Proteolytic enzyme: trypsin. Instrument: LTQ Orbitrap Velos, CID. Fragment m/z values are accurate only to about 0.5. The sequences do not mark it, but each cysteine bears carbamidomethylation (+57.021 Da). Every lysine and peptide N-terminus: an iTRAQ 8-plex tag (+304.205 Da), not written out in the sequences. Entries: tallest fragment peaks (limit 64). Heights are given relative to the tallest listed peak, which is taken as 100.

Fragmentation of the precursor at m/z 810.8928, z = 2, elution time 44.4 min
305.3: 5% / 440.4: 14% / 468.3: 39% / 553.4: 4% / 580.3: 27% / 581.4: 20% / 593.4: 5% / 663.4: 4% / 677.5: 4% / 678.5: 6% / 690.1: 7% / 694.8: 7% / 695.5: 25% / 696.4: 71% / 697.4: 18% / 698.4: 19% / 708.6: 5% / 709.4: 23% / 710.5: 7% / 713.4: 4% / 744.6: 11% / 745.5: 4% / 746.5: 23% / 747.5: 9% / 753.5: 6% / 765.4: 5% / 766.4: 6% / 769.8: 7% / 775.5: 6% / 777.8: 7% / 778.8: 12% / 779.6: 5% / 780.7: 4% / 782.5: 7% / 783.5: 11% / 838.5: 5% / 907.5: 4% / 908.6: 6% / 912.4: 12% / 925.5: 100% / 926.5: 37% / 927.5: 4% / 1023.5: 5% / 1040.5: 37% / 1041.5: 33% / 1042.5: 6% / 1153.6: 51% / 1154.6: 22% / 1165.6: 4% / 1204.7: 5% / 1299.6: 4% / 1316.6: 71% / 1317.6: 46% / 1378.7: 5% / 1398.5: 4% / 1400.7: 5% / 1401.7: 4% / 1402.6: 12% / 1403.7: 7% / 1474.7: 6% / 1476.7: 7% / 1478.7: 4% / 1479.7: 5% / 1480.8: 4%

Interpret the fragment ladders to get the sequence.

Neutral mass 1619.771 Da (precursor m/z 810.8928, 2+).

y series, read from the C-terminus, beginning at water plus a proton (19.018):
y ion 580.3: +561.3 = a gap that could be E + K(+304.21)
y ion 709.4: +129.1 = E
y ion 838.5: +129.1 = E
y ion 925.5: +87.0 = S
y ion 1040.5: +115.0 = D
y ion 1153.6: +113.1 = L/I
How far from the last y ion to MH+? 467.2 = Y with the terminal +304.21

Here is the b series, read from the N-terminus and starting from a proton (1.007):
b1 468.3: +467.3 = Y with the terminal +304.21
b2 581.4: +113.1 = L/I
b3 696.4: +115.0 = D
b4 783.5: +87.1 = S
b5 912.4: +128.9 = E
b7 1204.7: +292.3 = a gap that could be E + Y
Last b ion to MH+ minus water: 398.1 = a gap that this step does not resolve

b 1204.7 plus y 580.3 differs from the neutral mass plus two protons by 163.2 = Y

From these steps alone: YLDSEEY[398.1]. L is written for L/I.

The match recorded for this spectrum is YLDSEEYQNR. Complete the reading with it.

QNR accounts for the 398.1 gap (calc. 398.203).
The whole peptide comes to 1619.773 Da, against 1619.771 measured.

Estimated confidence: 0.99
Matched peaks:
440.4,a1
468.3,b1
553.4,a2
580.3,y4
581.4,b2
678.5,b3-H2O
696.4,b3
697.4,b3 13C
709.4,y5
710.5,y5 13C
765.4,b4-H2O
766.4,b4-NH3
783.5,b4
838.5,y6
907.5,y7-H2O
912.4,b5
925.5,y7
926.5,y7 13C
1040.5,y8
1153.6,y9
1154.6,y9 13C
1204.7,b7